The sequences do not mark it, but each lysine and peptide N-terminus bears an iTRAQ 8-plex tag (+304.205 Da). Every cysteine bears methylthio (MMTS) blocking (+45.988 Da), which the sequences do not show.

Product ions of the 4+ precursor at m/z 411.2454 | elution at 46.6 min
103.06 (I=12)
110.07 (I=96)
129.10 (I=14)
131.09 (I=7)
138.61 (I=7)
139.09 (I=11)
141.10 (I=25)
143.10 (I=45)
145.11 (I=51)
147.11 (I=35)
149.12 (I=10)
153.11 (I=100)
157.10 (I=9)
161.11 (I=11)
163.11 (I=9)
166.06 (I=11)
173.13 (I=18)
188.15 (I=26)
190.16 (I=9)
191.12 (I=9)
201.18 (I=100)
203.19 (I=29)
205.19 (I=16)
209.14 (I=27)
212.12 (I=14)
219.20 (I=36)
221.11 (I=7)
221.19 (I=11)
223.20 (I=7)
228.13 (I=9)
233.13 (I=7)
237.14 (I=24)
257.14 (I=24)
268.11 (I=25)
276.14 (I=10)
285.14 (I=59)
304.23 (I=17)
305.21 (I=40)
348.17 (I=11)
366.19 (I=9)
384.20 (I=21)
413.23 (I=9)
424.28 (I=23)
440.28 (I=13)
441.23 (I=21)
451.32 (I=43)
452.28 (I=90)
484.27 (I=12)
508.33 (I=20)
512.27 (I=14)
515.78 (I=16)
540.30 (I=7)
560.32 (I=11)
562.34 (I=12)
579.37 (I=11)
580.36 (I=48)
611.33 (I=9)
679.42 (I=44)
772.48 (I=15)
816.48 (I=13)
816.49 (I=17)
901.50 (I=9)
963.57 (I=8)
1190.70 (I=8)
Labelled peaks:
110.07 → imm H
228.13 → internal AGV
305.21 → intact tag
424.28 → a1
451.32 → y1
452.28 → b1
560.32 → y7(2+)
562.34 → y2-H2O
580.36 → y2
679.42 → y3
816.49 → y4
963.57 → y5
1190.70 → y8
Best hit: FAGVFHVEK 0.99
Modified residues: only the fixed ones; Theoretical neutral mass: 1640.9500 Da; Matched intensity: 30%; Bonds covered: 7 of 8; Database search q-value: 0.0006; Protein: CD44 antigen (CD44, P16070); Position in protein: 30-38; Taxon: Homo sapiens; Order taken from the database: G3-V4

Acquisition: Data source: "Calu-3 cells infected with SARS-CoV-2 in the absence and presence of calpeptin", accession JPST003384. Derived from Homo sapiens. The sample: strain: Calu-3; material: cells. The protein sample was treated with trypsin for digestion. Instrument for these spectra: TripleTOF 5600.